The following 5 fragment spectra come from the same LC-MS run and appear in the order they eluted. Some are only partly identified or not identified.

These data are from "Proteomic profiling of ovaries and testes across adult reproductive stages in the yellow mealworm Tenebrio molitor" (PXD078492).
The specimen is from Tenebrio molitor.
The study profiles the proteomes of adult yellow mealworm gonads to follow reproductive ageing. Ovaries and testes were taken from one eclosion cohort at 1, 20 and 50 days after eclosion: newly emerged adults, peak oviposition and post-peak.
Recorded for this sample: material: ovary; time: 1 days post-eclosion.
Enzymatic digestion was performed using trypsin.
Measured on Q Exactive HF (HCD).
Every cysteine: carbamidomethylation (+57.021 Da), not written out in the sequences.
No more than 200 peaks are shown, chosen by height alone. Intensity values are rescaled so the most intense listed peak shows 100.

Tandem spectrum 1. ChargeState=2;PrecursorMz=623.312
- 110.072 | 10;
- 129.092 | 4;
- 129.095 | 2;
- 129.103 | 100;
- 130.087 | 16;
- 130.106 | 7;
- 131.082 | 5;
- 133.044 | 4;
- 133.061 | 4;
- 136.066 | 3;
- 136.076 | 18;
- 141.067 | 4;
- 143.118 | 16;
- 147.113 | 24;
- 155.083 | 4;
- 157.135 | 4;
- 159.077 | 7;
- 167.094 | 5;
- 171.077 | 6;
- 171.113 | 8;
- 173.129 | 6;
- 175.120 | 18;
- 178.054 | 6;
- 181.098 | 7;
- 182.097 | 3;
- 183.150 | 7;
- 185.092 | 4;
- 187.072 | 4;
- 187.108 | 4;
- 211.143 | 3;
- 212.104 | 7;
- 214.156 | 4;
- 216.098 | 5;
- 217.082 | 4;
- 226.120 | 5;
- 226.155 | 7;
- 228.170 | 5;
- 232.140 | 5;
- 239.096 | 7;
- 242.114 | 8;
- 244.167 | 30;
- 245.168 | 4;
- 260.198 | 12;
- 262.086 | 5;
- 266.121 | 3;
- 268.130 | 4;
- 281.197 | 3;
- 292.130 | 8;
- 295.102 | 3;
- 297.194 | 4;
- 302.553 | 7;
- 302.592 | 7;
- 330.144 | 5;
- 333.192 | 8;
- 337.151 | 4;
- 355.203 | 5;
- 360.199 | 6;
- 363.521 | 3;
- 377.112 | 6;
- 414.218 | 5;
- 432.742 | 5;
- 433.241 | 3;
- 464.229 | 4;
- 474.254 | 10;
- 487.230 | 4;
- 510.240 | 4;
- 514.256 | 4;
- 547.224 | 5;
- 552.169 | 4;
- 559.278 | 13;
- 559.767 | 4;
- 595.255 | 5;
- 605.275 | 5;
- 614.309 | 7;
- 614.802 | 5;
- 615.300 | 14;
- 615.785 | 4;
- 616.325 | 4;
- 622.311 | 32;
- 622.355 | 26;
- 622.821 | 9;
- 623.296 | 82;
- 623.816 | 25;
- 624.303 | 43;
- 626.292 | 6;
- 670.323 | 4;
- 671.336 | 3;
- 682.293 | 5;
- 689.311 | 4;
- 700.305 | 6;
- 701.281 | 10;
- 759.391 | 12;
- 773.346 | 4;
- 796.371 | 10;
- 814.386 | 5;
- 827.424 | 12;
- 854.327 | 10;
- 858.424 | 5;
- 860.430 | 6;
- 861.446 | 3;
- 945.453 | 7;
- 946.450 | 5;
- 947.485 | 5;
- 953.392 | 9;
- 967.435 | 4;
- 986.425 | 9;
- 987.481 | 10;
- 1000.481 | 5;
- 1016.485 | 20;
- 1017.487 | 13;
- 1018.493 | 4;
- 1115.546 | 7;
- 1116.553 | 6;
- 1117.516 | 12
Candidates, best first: {"KPCTPDGTELK": "80%"}
Peaks accounted for: y1-H2O = 129.103, y1 = 147.113, y1-NH3 = 130.087, y2 = 260.198, y7 = 759.391, y10 = 1117.516, b9 = 986.425, y1-H2O M+1 = 130.106, precursor-H2O^2 = 614.309, b2 = 226.155, y8 = 860.430, precursor-NH3^2 = 614.802, b6-NH3 = 682.293, b4 = 487.230, immonium C(cam) = 133.044

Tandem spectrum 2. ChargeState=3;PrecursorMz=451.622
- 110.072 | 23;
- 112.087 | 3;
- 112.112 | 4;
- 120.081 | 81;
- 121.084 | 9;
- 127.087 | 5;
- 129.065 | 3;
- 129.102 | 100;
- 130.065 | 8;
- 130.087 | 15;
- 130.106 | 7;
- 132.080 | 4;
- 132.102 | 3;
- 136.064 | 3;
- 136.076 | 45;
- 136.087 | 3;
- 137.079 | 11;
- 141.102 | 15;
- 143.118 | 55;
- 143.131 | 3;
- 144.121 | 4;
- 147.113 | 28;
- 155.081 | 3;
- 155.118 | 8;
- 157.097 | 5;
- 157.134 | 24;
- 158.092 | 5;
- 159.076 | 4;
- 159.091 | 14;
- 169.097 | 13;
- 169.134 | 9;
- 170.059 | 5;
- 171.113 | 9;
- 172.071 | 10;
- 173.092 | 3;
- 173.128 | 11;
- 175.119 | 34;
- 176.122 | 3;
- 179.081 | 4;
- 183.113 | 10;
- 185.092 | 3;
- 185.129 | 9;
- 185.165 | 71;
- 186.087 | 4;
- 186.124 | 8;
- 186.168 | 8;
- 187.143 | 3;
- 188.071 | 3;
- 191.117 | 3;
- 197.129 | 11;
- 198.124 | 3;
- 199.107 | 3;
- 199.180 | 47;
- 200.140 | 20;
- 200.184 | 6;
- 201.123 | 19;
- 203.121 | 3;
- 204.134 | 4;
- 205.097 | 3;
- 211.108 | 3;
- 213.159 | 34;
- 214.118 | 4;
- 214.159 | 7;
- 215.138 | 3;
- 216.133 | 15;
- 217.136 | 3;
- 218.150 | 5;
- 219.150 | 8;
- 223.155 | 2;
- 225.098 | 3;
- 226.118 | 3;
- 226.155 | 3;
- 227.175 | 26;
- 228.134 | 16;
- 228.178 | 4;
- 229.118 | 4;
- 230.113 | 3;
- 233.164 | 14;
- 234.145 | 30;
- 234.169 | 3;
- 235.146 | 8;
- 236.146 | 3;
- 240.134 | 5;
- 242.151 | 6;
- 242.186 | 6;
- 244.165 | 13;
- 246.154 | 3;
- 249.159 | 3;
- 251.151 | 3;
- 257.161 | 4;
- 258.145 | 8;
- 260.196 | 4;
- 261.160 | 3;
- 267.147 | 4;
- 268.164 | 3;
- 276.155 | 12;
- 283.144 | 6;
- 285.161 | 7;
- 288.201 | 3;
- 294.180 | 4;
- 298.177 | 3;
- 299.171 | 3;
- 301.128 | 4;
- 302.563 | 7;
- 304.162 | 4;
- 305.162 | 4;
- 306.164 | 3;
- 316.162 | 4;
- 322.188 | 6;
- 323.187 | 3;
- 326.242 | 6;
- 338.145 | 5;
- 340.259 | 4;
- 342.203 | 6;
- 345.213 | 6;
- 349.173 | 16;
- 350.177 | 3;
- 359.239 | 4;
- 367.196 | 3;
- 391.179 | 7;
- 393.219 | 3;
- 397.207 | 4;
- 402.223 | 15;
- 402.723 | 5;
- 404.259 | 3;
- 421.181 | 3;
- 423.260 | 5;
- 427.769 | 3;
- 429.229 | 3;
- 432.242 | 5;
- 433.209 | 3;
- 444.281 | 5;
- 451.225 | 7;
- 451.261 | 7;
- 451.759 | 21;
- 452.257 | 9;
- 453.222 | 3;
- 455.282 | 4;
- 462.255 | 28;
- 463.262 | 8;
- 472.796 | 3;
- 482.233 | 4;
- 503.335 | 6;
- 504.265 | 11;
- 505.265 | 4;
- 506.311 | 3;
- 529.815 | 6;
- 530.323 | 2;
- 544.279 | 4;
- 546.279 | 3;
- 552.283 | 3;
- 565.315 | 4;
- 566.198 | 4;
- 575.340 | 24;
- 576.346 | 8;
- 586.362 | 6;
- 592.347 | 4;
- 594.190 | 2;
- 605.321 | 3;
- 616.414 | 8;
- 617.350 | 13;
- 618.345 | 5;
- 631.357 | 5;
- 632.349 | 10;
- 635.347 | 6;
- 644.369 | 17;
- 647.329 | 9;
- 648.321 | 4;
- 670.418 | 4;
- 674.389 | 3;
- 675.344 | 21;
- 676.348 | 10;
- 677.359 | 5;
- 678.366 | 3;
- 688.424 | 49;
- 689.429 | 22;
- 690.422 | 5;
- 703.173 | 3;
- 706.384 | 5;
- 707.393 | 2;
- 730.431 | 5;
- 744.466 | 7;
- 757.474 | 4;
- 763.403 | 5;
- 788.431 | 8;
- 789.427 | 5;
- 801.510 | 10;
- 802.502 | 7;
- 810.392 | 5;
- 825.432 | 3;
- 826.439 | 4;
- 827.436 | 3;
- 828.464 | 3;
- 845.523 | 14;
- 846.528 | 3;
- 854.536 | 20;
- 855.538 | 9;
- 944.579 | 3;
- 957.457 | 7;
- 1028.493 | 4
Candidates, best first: {"GLLSKPSLLVTPK": "85%"}
Chemical formula: C63H113N15O17
Theoretical neutral mass: 1351.8439 Da
Backbone bonds with an ion: 8 of 12
Peaks accounted for: y1-H2O = 129.102, a2 = 143.118, y1 = 147.113, y8 = 854.536, y1-NH3 = 130.087, y2 = 244.165, b2 = 171.113, y8 M+1 = 855.538, y1-H2O M+1 = 130.106, b7^2 = 342.203, y3 = 345.213, y4 = 444.281, a2 M+1 = 144.121, y7 = 757.474, y2-H2O = 226.155, y8^2 = 427.769

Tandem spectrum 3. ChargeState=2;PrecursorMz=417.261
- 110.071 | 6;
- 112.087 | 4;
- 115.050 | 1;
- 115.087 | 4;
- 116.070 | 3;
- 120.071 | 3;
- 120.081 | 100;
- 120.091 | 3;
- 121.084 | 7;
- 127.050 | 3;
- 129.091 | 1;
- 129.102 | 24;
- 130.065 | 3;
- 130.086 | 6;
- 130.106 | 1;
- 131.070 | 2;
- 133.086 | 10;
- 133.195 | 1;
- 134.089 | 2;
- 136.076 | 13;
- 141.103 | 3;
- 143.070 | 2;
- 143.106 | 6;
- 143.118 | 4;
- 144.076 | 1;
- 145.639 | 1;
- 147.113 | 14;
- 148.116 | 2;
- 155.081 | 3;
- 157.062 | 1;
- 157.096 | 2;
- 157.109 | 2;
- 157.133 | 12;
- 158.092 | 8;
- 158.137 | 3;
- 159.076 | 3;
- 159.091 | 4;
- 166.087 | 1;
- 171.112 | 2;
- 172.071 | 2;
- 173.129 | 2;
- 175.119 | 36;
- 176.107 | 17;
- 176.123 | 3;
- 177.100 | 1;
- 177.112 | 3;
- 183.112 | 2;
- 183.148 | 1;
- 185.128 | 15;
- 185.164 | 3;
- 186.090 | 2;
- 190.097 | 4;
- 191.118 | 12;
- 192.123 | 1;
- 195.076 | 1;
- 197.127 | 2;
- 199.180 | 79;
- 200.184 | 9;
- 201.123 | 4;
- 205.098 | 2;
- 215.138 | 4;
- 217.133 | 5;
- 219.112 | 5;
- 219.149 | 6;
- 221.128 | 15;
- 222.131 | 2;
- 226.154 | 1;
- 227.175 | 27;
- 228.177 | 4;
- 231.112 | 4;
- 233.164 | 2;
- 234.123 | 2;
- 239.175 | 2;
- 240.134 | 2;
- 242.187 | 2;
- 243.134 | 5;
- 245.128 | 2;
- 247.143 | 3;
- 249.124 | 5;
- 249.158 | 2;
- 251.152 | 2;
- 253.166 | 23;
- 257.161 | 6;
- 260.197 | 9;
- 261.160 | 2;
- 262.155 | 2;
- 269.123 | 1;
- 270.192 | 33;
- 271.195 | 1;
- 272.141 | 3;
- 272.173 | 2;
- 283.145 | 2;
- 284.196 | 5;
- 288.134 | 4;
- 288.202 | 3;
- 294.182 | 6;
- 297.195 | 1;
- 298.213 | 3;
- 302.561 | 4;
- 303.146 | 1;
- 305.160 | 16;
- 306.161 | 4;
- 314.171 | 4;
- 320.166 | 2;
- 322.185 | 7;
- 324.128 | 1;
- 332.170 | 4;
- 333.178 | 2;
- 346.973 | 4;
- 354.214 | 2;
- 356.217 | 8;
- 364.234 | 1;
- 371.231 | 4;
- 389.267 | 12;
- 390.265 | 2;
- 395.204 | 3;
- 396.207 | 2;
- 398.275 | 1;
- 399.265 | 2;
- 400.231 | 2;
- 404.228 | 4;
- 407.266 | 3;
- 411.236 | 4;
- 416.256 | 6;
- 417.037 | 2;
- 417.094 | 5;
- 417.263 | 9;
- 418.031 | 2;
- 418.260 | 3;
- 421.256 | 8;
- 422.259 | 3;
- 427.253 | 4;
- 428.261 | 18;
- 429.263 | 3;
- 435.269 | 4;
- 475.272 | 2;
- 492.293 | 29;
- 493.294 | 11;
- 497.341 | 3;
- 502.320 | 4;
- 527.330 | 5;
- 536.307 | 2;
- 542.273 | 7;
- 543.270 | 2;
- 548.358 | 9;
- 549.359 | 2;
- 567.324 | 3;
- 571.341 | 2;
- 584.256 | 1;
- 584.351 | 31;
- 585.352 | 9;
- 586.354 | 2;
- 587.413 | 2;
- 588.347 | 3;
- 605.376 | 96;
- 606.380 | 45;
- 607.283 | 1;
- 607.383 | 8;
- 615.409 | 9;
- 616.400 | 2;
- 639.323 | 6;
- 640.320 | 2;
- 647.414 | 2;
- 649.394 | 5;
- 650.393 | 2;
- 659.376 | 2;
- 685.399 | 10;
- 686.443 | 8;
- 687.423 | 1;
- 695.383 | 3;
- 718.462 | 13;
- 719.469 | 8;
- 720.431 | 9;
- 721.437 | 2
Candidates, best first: {"IALELFK": "75%", "IIAEFLK": "15%"}
Peaks accounted for (first sequence): immonium F = 120.081, y1-H2O = 129.102, b2 = 185.128, y1 = 147.113, a2 = 157.133, precursor^2 = 417.263, y6 = 720.431, immonium F M+1 = 121.084, y2 = 294.182, y1-NH3 = 130.086, y5 = 649.394, b4 = 427.253, b3 = 298.213, y3 = 407.266, a2 M+1 = 158.137, y4 = 536.307, y6 M+1 = 721.437, y5 M+1 = 650.393, y1 M+1 = 148.116, y1-H2O M+1 = 130.106

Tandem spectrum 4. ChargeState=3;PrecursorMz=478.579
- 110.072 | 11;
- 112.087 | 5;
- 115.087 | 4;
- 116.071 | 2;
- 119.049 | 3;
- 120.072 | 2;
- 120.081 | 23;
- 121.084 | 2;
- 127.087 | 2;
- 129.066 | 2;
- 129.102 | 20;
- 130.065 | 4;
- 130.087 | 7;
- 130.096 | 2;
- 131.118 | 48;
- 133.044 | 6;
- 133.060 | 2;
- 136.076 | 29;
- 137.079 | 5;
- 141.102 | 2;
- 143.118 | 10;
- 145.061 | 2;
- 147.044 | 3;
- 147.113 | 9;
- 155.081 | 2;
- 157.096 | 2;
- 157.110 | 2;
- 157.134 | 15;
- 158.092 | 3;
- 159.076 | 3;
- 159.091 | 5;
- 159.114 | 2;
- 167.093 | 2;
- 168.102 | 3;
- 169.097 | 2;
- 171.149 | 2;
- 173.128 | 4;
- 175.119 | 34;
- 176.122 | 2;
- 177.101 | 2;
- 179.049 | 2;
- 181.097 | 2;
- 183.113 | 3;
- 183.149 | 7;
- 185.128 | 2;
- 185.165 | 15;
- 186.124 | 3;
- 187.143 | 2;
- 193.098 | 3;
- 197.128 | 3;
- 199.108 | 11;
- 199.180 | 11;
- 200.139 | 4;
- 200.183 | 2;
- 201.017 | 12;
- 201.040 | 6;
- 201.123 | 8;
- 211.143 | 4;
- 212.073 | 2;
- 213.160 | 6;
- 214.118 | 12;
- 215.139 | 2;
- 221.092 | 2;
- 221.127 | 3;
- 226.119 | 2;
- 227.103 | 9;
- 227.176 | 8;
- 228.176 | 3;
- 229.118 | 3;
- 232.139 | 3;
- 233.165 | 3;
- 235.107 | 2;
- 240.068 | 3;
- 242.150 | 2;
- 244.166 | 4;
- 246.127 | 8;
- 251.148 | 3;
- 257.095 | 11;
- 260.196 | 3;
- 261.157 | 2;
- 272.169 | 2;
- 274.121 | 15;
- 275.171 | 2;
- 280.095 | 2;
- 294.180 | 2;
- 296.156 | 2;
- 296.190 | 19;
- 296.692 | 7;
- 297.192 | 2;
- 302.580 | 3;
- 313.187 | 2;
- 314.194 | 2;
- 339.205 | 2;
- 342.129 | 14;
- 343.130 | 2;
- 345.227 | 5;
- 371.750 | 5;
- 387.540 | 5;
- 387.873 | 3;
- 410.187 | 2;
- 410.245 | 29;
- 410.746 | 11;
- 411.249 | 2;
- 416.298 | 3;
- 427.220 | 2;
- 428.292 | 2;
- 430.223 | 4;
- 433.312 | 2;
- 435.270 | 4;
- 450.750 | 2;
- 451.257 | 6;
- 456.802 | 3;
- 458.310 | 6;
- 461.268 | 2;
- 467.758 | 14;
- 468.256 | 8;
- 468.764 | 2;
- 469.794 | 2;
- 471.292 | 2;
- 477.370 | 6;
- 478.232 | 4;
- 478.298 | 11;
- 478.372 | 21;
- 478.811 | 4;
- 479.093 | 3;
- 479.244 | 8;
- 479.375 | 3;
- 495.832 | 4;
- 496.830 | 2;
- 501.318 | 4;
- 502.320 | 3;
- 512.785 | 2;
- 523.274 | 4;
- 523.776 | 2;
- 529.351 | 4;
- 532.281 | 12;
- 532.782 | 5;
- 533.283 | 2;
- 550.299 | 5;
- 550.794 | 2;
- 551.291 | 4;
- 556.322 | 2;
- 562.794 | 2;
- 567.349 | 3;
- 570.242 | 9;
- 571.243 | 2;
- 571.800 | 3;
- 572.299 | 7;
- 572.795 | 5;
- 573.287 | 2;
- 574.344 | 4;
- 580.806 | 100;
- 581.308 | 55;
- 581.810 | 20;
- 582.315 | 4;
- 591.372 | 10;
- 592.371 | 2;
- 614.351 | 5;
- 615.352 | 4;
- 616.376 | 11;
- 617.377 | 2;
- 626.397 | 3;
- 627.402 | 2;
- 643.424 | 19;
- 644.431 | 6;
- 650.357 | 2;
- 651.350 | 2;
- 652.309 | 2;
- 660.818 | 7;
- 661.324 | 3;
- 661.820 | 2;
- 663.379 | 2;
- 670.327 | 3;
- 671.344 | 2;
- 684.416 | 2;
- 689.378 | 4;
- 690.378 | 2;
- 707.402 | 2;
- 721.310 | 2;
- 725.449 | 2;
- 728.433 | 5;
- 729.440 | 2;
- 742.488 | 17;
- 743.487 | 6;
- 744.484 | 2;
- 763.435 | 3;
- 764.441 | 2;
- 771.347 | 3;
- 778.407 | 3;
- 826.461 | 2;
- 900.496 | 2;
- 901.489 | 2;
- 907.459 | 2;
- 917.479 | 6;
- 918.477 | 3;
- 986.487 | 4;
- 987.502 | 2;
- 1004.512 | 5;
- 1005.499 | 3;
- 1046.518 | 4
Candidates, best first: {"LCPEDLDLFRR": "98%"}
Chemical formula: C62H100N18O19S
Theoretical neutral mass: 1432.7133 Da
Backbone bonds with an ion: 7 of 10
Peaks accounted for: y9^2 = 580.806, y9^2 M+1 = 581.308, y1 = 175.119, y6^2 = 410.245, immonium F = 120.081, y9^2 M+2 = 581.810, y4^2 = 296.190, b2 = 274.121, internal PED = 342.129, y7^2 = 467.758, y8^2 = 532.281, y6^2 M+1 = 410.746, y4 = 591.372, internal PEDLD = 570.242, y7^2 M+1 = 468.256, a2 = 246.127, y10^2 = 660.818, y4^2 M+1 = 296.692, immonium C(cam) = 133.044, y7-NH3 = 917.479, y8^2 M+1 = 532.782, y9^3 = 387.540, immonium R-NH3 = 112.087, y4-NH3 = 574.344, y5-NH3 = 689.378, y8-NH3 = 1046.518, y9^2 M+3 = 582.315, y8-H2O^2 = 523.274, y1-NH3 = 158.092, y7-NH3 M+1 = 918.477, y9-H2O^2 = 571.800, y9^3 M+1 = 387.873, y10^2 M+1 = 661.324, y10-NH3^2 = 652.309, y4 M+1 = 592.371, y6^2 M+2 = 411.249, y1 M+1 = 176.122, internal PED M+1 = 343.130, y8-H2O^2 M+1 = 523.776, y4^2 M+2 = 297.192, y10^2 M+2 = 661.820, y8^2 M+2 = 533.283, internal PEDLD M+1 = 571.243, y2-NH3 = 314.194, y5-NH3 M+1 = 690.378, immonium F M+1 = 121.084, y1-H2O = 157.110

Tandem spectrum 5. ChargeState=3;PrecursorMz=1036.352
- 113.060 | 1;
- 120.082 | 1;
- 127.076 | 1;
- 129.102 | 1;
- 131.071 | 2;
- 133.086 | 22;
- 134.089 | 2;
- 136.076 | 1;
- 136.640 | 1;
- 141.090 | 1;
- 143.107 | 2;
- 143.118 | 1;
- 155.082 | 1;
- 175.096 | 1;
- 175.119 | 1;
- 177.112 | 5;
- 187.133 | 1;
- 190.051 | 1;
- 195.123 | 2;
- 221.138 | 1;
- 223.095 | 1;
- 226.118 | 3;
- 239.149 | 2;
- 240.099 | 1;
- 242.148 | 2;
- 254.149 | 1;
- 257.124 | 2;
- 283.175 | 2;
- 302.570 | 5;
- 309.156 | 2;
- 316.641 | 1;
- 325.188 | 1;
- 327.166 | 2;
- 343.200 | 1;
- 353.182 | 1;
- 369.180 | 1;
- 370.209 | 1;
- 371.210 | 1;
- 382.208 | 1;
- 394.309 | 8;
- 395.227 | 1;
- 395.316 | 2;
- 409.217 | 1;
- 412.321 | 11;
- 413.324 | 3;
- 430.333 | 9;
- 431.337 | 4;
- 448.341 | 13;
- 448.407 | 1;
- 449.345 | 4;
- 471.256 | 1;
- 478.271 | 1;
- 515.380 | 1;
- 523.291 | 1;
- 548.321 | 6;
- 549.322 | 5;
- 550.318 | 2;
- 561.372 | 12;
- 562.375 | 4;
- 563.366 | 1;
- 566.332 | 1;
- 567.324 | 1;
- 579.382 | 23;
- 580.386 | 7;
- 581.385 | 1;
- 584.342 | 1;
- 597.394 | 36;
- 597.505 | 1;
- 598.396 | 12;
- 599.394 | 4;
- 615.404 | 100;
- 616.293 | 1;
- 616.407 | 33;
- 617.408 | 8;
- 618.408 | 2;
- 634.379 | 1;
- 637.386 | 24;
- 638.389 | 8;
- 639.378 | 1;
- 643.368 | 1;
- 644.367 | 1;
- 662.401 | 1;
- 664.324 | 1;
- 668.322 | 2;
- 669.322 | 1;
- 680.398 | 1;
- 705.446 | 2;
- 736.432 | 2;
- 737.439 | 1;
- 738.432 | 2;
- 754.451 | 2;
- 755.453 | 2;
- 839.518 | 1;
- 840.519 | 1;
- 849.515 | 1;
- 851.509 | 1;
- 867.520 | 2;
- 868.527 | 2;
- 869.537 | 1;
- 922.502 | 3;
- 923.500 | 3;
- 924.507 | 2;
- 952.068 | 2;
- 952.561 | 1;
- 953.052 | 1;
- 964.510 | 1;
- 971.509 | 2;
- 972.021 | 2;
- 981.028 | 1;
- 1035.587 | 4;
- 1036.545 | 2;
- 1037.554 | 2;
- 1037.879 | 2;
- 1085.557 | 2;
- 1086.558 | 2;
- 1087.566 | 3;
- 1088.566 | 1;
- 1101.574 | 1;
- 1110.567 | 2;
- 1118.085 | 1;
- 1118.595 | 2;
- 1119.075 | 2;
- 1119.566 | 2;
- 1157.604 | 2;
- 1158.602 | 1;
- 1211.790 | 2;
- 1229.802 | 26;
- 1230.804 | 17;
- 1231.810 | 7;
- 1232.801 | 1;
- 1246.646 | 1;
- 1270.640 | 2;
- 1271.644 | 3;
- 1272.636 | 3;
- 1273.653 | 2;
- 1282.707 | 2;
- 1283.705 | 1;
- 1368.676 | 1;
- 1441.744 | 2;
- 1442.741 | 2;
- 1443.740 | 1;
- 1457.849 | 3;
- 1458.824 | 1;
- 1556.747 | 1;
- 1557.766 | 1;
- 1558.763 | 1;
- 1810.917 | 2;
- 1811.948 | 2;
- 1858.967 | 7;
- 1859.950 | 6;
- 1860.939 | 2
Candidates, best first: unknown